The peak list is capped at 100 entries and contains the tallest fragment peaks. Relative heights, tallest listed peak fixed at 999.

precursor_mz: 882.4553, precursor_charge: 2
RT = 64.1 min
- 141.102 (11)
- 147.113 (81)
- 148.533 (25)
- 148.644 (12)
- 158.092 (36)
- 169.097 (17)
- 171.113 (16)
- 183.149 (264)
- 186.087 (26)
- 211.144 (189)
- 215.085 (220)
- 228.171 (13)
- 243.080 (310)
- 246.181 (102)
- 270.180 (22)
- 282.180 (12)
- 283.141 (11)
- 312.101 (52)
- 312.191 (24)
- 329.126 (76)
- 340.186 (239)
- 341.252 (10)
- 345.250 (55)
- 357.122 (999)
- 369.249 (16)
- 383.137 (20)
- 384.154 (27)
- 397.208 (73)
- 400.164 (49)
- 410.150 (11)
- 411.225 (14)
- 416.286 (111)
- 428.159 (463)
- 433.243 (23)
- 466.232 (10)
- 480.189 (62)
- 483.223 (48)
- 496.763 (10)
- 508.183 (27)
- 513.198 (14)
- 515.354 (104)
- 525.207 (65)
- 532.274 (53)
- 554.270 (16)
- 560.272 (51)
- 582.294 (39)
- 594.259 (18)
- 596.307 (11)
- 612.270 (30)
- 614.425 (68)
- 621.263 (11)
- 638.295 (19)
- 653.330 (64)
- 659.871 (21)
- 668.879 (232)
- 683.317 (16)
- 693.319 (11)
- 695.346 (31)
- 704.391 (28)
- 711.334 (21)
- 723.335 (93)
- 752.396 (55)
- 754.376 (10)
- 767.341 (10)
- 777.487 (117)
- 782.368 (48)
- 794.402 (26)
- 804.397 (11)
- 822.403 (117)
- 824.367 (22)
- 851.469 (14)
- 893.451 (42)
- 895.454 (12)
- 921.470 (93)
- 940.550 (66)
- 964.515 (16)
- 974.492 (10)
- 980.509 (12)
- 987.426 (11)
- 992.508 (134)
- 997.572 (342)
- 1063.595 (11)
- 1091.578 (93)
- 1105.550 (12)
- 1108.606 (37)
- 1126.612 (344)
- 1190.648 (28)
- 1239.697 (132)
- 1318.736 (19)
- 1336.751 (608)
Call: C(pyrocam)VNAPLEGYYVVAVVK, probability 0.75
Observed mass: 1762.896 Da
Annotation:
internal AP-CO	141.102
y1	147.113
internal NA-CO	158.092
internal AP	169.097
internal VA	171.113
internal PL-CO	183.149
internal NA	186.087
internal PL	211.144
a2	215.085
y2-H2O	228.171
b2	243.080
y2	246.181
internal VVA	270.180
internal APL	282.180
internal NAP	283.141
a3	329.126
internal PLE	340.186
y3	345.250
b3	357.122
internal VVAV	369.249
internal GYY	384.154
internal PLEG	397.208
a4	400.164
b4-H2O	410.150
internal APLE	411.225
y4	416.286
b4	428.159
internal YVVA	433.243
internal GYYV	483.223
b5-NH3	508.183
internal EGYY	513.198
y5	515.354
b5	525.207
internal PLEGY	560.272
y6	614.425
b6	638.295
y12-H2O 2+	659.871
y12 2+	668.879
y13 2+	704.391
internal PLEGYY	723.335
b7	767.341
y7	777.487
b8	824.367
y8	940.550
b9	987.426
y9	997.572
y10-H2O	1108.606
y10	1126.612
y11	1239.697
y12-H2O	1318.736
y12	1336.751

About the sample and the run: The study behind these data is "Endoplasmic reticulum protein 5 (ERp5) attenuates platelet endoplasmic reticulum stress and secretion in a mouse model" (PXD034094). Derived from Mus musculus. The study asks how loss of the intracellular protein disulphide isomerase ERp5 (Pdia6) affects platelet ER stress and secretion, using mice with a platelet-specific ERp5 knockout (Pf4Cre+/ERp5fl/fl) and wild-type controls. Platelet lysates and thrombin-activated releasates were profiled by label-free proteomics. Conditions of this sample: genotype: wild type; material: platelet releasate; treatment: thrombin 0.5 U/ml; time: 5 min; sex: male. Proteolysis: trypsin. MS2 spectra: HCD, acquired on Q Exactive HF.